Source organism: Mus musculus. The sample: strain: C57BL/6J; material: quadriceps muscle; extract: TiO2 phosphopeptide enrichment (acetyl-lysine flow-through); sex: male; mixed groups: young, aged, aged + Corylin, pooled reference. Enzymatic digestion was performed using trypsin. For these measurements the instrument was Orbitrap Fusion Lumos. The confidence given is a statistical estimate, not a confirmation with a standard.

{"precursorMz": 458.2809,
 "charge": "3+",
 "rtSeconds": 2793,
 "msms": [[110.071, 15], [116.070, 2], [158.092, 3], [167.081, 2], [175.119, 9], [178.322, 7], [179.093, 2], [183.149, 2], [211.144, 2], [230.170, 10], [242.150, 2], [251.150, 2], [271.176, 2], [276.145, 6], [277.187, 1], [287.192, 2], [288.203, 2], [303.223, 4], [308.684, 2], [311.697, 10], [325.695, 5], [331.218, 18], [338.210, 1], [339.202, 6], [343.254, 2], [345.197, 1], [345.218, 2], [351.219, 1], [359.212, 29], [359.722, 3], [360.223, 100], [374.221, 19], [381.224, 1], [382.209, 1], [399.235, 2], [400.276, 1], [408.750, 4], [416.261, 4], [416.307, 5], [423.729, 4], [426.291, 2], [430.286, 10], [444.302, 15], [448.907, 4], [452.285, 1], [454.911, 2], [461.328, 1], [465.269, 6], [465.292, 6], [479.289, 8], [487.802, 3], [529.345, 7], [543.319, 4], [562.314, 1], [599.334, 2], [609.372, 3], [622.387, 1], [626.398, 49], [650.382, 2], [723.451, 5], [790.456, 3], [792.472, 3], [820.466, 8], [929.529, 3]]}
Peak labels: 110.071 imm(H), 158.092 y1-NH3, 167.081 int S(-18.01)P, 175.119 y1, 183.149 int PL-CO, 211.144 int PL, 230.170 intact tag, 242.150 int LQ, 251.150 int LH, 271.176 y2-NH3, 288.203 y2, 303.223 a1, 325.695 b4(2+), 331.218 b1, 339.202 int PLQ, 374.221 b5(2+), 399.235 y3-NH3, 416.261 y3, 416.307 a2, 426.291 b2-H2O, 444.302 b2, 452.285 int PLQL, 465.269 y8(2+), 479.289 b7(2+), 529.345 y4, 543.319 b8(2+), 609.372 y5-NH3, 622.387 a4, 626.398 y5, 650.382 b4, 723.451 y6, 792.472 y7, 929.529 y8
Proposed peptides:
1. (+229.16)-TLHS(-18.01)PPLQLR | 0.90
PTMs: a TMT 6/10/11-plex tag on the N-terminus and dehydration on S4 | Elemental formula: C60[13C]4H106N17[15N]O15 | Matched intensity: 50% | Bond coverage: 9 of 9 | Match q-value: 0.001 | Protein's organism: Mus musculus | Neutral mass: 1371.821 Da | Residues whose order the peaks leave open: none